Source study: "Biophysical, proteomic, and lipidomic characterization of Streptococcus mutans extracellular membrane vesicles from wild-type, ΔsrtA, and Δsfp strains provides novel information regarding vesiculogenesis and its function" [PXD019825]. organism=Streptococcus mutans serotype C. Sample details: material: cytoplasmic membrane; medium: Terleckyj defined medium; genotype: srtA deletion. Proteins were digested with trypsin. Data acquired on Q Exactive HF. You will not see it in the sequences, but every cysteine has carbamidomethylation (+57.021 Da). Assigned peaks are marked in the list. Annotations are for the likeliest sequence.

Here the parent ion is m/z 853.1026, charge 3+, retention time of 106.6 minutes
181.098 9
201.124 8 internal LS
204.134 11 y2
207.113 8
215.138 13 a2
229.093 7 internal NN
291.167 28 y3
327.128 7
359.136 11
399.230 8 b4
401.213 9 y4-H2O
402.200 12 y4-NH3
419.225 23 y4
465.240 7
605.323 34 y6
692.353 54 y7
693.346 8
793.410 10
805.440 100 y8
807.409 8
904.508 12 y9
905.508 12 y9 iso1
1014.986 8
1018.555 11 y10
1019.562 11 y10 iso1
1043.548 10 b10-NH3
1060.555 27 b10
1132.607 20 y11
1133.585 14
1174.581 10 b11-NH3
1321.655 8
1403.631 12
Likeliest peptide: ELGVKVEFSAMSFNNVLSSVQSGK
Match probability: 0.90
Could also be: n/a
Chemical formula: C112H181N29O37S; Calculated monoisotopic mass: 2556.2894 Da; Explained intensity: 79%; Backbone bonds with an ion: 11 of 23; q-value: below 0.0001; Organism: Streptococcus mutans